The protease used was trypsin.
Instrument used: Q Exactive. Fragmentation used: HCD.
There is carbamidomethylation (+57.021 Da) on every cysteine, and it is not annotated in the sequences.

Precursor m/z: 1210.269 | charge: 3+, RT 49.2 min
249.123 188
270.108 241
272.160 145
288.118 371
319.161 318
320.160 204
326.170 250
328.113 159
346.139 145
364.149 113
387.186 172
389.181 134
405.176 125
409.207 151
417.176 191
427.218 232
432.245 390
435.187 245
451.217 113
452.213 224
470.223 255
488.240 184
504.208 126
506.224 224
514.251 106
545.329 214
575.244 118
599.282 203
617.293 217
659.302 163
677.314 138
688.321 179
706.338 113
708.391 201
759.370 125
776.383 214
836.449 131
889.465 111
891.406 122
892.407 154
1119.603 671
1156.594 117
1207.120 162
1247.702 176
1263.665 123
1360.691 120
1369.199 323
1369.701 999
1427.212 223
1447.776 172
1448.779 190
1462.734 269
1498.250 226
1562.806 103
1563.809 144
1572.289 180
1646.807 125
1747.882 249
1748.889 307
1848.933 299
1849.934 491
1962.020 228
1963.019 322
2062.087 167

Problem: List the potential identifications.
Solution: SIADTFAADPDITSYVITGQDAEKPSVQYIIDGK
Chance of being right: 99%

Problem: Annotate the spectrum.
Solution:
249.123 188 n/a
270.108 241 internal-ADT-H2O
272.160 145 b3
288.118 371 internal-ADT
319.161 318 y3
320.160 204 internal-TFA
326.170 250 internal-PDI
328.113 159 internal-DPD
346.139 145 internal-DTF-H2O
364.149 113 internal-DTF
387.186 172 b4
389.181 134 n/a
405.176 125 internal-FAAD
409.207 151 n/a
417.176 191 n/a
427.218 232 internal-PDIT
432.245 390 y4
435.187 245 internal-ADTF
451.217 113 internal-TSYV
452.213 224 n/a
470.223 255 b5-H2O
488.240 184 n/a
504.208 126 n/a
506.224 224 n/a
514.251 106 internal-PDITS
545.329 214 y5
575.244 118 n/a
599.282 203 n/a
617.293 217 b6-H2O
659.302 163 n/a
677.314 138 internal-PDITSY
688.321 179 n/a
706.338 113 b7
708.391 201 y6
759.370 125 b8-H2O
776.383 214 n/a
836.449 131 y7
889.465 111 n/a
891.406 122 n/a
892.407 154 b9
1119.603 671 y10
1156.594 117 n/a
1207.120 162 n/a
1247.702 176 y11
1263.665 123 n/a
1360.691 120 y25-NH3^2
1369.199 323 y25^2
1369.701 999 y25^2 13C
1427.212 223 n/a
1447.776 172 y13
1448.779 190 y13 13C
1462.734 269 n/a
1498.250 226 n/a
1562.806 103 y14
1563.809 144 y14 13C
1572.289 180 n/a
1646.807 125 b31-H2O^2
1747.882 249 y16
1748.889 307 y16 13C
1848.933 299 y17
1849.934 491 y17 13C
1962.020 228 y18
1963.019 322 y18 13C
2062.087 167 n/a

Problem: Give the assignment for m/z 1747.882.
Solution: m/z 1747.882 corresponds to y16, i.e. the last 16 residues (GQDAEKPSVQYIIDGK), charge 1+.

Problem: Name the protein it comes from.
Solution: Periplasmic sugar-binding protein (rbsB, B5Y8T2, Coprothermobacter proteolyticus), residues 260 to 293.

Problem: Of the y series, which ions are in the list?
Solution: y3, y4, y5, y6, y7, y10, y11, y13, y14, y16, y17, y18 and y25.

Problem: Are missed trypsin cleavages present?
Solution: Missed sites: 0.